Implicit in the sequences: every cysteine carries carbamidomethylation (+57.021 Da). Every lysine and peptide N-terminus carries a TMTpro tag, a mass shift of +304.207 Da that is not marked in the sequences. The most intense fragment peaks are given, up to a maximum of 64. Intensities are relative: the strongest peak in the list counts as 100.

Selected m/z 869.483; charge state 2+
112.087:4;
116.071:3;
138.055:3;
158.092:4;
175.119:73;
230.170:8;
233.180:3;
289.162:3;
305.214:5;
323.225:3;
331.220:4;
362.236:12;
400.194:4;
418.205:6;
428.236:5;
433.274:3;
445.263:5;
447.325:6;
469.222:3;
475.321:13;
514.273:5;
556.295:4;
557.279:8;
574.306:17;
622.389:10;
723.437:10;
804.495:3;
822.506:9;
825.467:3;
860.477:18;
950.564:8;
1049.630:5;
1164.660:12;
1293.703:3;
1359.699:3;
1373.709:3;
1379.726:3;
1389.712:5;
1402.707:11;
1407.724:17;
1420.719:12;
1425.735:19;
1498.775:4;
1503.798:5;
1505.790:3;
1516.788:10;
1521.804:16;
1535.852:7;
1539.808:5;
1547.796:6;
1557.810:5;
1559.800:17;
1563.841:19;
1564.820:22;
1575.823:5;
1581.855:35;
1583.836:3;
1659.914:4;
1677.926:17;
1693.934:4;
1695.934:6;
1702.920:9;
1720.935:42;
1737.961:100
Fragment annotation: 175.119 [y1 +R], 331.220 [y2 +R], 445.263 [y3 +N], 574.306 [y4 +E], 362.236 [b1 +G], 475.321 [b2 +I], 622.389 [b3 +F], 723.437 [b4 +T], 822.506 [b5 +V], 950.564 [b6 +Q], 1049.630 [b7 +V], 1164.660 [b8 +D], 1293.703 [b9 +E], 1563.841 [b11 +NR], 158.092 [y1-NH3], 428.236 [y3-NH3], 556.295 [y4-H2O], 557.279 [y4-NH3], 1359.699 [y11-NH3], 804.495 [b5-H2O], 447.325 [a2], 1535.852 [a11], 860.477 [precursor-H2O^2], 1737.961 [precursor], 400.194 [int ENR], 112.087 [R-NH3 immonium], 305.214 [intact tag]
Interpretation: GIFTVQVDENRR [99%]
Calculated mass: 1736.9494 Da
Explained intensity: 53%
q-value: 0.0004
Species: Homo sapiens
Observed mass: 1736.951 Da

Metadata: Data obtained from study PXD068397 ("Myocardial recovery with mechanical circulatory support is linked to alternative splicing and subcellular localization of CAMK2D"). Species sampled: Homo sapiens. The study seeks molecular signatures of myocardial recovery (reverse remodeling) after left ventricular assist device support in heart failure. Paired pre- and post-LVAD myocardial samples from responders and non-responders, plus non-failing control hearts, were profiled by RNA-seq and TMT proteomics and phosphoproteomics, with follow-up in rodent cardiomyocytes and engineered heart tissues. Protease used: trypsin. Analysis was carried out on Q Exactive HF-X. Processing: isotope clusters collapsed and converted to charge 1; other peaks left as measured.